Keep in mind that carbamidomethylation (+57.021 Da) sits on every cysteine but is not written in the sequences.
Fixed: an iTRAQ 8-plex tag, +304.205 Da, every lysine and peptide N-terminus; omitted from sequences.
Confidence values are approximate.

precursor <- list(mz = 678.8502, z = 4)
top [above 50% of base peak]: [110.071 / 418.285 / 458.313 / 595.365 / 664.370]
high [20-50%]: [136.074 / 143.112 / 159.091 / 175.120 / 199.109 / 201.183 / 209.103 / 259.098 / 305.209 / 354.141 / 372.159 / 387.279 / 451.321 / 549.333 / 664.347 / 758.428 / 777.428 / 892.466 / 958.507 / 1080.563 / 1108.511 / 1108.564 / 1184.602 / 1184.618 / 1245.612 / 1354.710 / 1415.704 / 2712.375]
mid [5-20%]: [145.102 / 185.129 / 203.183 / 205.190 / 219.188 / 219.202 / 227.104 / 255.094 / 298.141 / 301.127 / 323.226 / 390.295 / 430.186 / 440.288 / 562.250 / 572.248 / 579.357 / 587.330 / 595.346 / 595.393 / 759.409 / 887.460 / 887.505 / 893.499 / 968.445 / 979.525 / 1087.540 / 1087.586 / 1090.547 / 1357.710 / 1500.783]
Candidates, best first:
1. LMDIDSEHLGIPEAEYHAIVR	0.99
Backbone bonds with an ion: 17 of 20 | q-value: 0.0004 | Order not fixed by the main ion series: L1-M2, I4-D5, I19-V20
Explained peaks:
175.12 y(1) +R
387.28 y(3) +IV
458.31 y(4) +A
595.37 y(5) +H
758.43 y(6) +Y
887.46 y(7) +E
958.51 y(8) +A
1087.54 y(9) +E
1184.60 y(10) +P
1354.71 y(12) +GI
549.33 b(2) +LM
664.37 b(3) +D
892.47 b(5) +ID
979.53 b(6) +S
1108.56 b(7) +E
1245.61 b(8) +H
1415.70 b(10) +LG
1090.55 b(7)-H2O
390.30 a(1)
2712.38 parent
185.13 internal AI
199.11 internal PE-CO
209.10 internal HA
227.10 internal PE
298.14 internal PEA
301.13 internal YH
354.14 internal SEH
110.07 imm(H)
136.07 imm(Y)

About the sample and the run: Species: Arachis hypogaea. Experimental condition: run type: fraction series; material: shell; extract: high-pH reversed-phase peptide fraction; itraq channels: mixed treatment conditions. Digested with trypsin. MS/MS acquired on TripleTOF 5600.